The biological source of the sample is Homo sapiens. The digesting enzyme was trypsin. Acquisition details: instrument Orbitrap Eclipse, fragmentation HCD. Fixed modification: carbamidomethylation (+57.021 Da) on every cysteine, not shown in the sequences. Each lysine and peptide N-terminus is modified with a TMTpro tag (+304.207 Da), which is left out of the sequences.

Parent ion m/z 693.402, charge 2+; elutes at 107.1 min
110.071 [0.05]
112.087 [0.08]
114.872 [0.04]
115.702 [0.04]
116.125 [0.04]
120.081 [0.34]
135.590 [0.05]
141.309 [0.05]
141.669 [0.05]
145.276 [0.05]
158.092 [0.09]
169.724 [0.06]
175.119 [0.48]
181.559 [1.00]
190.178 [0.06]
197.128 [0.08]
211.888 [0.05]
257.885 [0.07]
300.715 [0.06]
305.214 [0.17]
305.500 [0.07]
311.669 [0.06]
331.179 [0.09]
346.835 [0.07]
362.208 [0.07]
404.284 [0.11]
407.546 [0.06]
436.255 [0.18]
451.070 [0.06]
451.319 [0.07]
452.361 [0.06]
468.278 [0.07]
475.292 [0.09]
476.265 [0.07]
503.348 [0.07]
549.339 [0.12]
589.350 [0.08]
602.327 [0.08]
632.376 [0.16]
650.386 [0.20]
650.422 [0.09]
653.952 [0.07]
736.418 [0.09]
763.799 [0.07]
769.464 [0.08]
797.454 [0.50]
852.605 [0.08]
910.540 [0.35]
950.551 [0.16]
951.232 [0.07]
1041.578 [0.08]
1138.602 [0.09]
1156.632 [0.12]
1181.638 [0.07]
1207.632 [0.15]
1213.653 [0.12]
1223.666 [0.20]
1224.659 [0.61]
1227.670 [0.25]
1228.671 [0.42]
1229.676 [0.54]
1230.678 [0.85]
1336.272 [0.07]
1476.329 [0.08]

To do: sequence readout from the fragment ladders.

Given a precursor m/z of 693.402 and a charge of 2+, the neutral mass equals 1384.789 Da.

y ladder as read from the C-terminus, with water plus a proton (19.018) as the base:
y1 175.119: +156.101 = R
y(n) 476.265: +301.146 = a gap, not read here
y(n) 589.350: +113.085 = L/I
y(n) 736.418: +147.068 = F
y(n) 950.551: +214.133 = a gap that fits L/I + T (order open)
Gap from the last y ion to MH+: 435.25 = M with the terminal +304.21

Take a proton (1.007) as the start and read the b series from the N-terminus:
b1 436.255: +435.248 = M with the terminal +304.21
b2 549.339: +113.084 = L/I
b3 650.386: +101.047 = T
b4 797.454: +147.068 = F
b5 910.540: +113.086 = L/I
b6 1041.578: +131.038 = M
Beyond the last b ion, up to the whole peptide (MH+, less water): 326.21 = a gap, not read here

Between the cleavages of b 1041.578 and y 175.119, by the precursor mass: 170.11 = a gap that fits A + V, or G + L/I (order open)

Putting the steps together: MLTFLM<gap 170.11>R. This is not a full sequence. Read L as L or I.

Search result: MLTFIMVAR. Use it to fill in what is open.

170.11: VA, 170.106 by calculation
Its calculated mass is 1384.790 Da, and the precursor gives 1384.789.

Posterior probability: 99%
Peaks accounted for: 112.087 immonium R-NH3, 120.081 immonium F, 158.092 y1-NH3, 175.119 y1, 305.214 cleaved tag, 362.208 internal-LTF, 436.255 b1, 475.292 internal-LTFI, 476.265 y4, 549.339 b2, 589.350 y5, 632.376 b3-H2O, 650.386 b3, 736.418 y6, 769.464 a4, 797.454 b4, 910.540 b5, 950.551 y8, 1041.578 b6